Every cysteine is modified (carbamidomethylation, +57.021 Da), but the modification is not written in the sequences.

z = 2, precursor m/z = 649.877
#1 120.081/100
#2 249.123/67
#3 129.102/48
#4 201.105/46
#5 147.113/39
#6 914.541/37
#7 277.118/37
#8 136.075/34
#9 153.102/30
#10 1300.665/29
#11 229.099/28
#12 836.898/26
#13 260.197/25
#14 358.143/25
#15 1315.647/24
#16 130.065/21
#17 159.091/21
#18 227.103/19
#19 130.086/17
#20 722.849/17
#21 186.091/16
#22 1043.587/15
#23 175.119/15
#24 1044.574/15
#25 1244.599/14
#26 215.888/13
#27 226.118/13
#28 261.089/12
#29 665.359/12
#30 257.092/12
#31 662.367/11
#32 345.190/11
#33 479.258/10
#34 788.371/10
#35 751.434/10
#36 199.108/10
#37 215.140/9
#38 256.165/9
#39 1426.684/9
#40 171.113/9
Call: AAIEGGATIVQLR
Reliability: fairly high, 90%
Modified residues: none
Molecular formula: C56H99N17O18
Calculated monoisotopic mass: 1297.7354 Da
Intensity explained: 8%
Source protein: Uncharacterized protein (LOC100833618, I1ITR8)
Residues: 351-363
Protein's organism: Brachypodium distachyon
Order not fixed by the main ion series: A1-I3, G5-L12
Fragment assignments: 175.119 -> y1, 256.165 -> b3, 914.541 -> y9, 1043.587 -> y10

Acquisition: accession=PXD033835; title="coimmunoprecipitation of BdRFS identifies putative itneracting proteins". Organism(s): Brachypodium distachyon. Sample details: material: leaf; health: healthy; extract: co-immunoprecipitation eluate, in-gel trypsin digest. For digestion, trypsin was used. The instrument in this experiment was Q Exactive HF. The peak lists were processed by MaxQuant, which moves fragments of known charge to their 1+ m/z.